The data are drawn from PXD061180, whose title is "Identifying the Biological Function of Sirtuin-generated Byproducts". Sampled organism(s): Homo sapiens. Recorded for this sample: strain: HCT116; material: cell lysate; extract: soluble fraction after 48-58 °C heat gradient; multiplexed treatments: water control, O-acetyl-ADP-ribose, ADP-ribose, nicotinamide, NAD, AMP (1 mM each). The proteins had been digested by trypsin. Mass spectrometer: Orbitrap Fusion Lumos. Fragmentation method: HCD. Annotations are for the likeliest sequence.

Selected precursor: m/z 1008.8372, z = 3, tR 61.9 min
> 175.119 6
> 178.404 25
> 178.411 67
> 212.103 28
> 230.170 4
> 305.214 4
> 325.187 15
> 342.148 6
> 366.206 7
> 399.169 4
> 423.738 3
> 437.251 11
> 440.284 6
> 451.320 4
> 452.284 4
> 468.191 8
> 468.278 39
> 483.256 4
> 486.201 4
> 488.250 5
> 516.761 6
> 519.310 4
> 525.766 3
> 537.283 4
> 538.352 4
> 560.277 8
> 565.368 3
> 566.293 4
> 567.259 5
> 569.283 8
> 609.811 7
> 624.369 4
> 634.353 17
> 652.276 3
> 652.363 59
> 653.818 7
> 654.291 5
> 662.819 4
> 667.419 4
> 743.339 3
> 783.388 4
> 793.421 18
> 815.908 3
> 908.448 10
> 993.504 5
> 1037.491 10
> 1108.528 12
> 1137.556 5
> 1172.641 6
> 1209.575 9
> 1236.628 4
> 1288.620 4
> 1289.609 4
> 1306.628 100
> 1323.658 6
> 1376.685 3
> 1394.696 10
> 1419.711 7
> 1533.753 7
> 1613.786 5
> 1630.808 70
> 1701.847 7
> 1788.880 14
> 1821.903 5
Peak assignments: 175.119 (y1 +R) | 437.251 (y3 +YV) | 566.293 (y4 +E) | 793.421 (y6 +NL) | 908.448 (y7 +D) | 1037.491 (y8 +E) | 1108.528 (y9 +A) | 1209.575 (y10 +T) | 1306.628 (y11 +P) | 653.818 (y11^2) | 1419.711 (y12 +L) | 1533.753 (y13 +N) | 1630.808 (y14 +P) | 815.908 (y14^2) | 1701.847 (y15 +A) | 1788.880 (y16 +S) | 468.278 (b1 +(+304.21)-Y) | 652.363 (b3 +PS) | 993.504 (b6 +PPM(+15.99)) | 1137.556 (b8 +GS) | 1236.628 (b9 +V) | 1323.658 (b10 +S) | 1394.696 (b11 +A) | 1288.620 (y11-18) | 1289.609 (y11-17) | 1613.786 (y14-17) | 634.353 (b3-18) | 1376.685 (b11-18) | 440.284 (a1) | 624.369 (a3) | 212.103 (internal PN) | 325.187 (internal PNL) | 342.148 (internal PPM(+15.99)) | 399.169 (internal PPM(+15.99)G) | 486.201 (internal PPM(+15.99)GS) | 305.214 (whole tag)
Best hit: (+304.21)-YPSPPM(+15.99)GSVSAPNLPTAEDNLEYVR
Reliability: very strong, 99%
PTMs: a TMTpro tag on the N-terminus and oxidation on M6
Elemental formula: C127[13C]7H207N31[15N]2O44S
Theoretical neutral mass: 3023.4871 Da
Backbone bonds with an ion: 18 of 24
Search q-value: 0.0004
Precursor neutral mass: 3023.490 Da
Stretches of unproven order: P2-S3, P4-M6, G7-S8, N20-L21, Y23-V24